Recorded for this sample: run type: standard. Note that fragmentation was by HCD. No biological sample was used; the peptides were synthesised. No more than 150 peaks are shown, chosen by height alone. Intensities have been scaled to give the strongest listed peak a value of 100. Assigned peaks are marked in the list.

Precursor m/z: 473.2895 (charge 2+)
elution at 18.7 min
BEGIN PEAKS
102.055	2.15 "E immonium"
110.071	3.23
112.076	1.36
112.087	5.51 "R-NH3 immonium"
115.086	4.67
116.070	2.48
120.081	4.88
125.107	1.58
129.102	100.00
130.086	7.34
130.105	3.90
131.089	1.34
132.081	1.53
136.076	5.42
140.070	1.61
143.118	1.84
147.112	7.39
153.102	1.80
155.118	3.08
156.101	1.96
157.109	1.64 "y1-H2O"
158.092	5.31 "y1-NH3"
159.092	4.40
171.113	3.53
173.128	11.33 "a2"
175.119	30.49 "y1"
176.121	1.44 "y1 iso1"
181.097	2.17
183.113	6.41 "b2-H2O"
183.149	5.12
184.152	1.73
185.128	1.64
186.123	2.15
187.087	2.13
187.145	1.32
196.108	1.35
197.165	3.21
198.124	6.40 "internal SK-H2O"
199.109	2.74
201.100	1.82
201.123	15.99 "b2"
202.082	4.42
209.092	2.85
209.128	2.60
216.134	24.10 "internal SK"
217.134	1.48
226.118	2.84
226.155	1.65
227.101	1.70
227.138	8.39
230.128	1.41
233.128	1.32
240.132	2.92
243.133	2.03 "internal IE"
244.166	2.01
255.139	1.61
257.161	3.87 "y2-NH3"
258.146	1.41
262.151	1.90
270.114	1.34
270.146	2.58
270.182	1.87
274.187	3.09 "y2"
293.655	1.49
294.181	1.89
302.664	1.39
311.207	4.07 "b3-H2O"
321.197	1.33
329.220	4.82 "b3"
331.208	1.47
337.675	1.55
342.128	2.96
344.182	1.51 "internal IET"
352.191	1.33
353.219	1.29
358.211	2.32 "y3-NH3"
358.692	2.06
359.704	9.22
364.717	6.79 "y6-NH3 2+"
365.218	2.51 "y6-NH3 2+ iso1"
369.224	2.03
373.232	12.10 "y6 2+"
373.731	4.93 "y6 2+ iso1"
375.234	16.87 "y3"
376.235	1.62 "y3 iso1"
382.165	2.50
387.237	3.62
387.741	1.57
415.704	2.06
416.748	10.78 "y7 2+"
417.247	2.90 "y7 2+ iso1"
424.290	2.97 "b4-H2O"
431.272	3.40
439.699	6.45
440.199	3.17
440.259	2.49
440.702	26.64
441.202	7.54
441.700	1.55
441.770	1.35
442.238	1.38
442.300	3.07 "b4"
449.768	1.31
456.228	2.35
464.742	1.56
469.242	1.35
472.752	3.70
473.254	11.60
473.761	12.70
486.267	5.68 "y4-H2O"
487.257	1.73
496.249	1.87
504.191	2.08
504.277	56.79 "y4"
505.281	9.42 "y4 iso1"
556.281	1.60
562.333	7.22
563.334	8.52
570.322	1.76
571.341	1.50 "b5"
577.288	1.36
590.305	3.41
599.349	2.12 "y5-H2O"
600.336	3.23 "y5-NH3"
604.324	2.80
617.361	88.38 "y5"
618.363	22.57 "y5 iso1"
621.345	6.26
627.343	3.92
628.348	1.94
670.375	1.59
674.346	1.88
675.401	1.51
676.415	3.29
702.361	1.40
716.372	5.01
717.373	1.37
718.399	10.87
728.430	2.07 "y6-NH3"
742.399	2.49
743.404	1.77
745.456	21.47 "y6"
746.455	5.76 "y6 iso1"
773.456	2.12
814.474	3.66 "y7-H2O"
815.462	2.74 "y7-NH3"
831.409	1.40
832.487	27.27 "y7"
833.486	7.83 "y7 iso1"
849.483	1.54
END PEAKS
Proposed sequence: LSKIETVR
Estimated probability: 99%
Elemental formula: C41H76N12O13
Monoisotopic mass: 944.5655 Da
Error: -1.1 ppm
Matched intensity: 51%